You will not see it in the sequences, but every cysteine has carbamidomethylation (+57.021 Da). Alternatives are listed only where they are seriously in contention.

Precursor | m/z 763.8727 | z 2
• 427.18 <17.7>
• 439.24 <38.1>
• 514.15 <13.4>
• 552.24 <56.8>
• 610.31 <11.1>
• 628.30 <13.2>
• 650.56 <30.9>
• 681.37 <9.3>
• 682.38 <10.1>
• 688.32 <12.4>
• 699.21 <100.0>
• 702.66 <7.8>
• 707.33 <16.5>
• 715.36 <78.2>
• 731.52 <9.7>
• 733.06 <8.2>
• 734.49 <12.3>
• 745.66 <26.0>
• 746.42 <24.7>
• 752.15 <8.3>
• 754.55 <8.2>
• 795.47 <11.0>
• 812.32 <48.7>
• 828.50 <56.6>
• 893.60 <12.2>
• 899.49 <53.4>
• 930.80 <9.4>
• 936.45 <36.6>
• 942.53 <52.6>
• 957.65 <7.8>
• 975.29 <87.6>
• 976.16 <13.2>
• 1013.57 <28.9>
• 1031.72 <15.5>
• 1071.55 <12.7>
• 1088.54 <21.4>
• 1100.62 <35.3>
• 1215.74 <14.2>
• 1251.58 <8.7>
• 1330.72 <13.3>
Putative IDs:
- (+26)-IGDDSNALYLYEK: more likely than not, 70%
Peak labels:
m/z 439.24: y3
m/z 552.24: y4
m/z 715.36: y5
m/z 828.50: y6
m/z 899.49: y7
m/z 1013.57: y8
m/z 1100.62: y9
m/z 1215.74: y10
m/z 1330.72: y11
m/z 427.18: b4
m/z 514.15: b5
m/z 628.30: b6
m/z 699.21: b7
m/z 812.32: b8
m/z 1088.54: b10
m/z 1251.58: b11
m/z 610.31: b6-H2O
m/z 681.37: b7-H2O
m/z 957.65: b9-H2O
m/z 1071.55: b10-NH3

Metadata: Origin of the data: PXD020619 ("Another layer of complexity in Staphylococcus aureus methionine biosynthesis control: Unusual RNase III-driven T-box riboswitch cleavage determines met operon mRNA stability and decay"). The material is from Staphylococcus aureus subsp. aureus str. Newman. Cleavage enzyme: trypsin. Fragmentation was done with CID. Fragment m/z values are accurate only to about 0.5.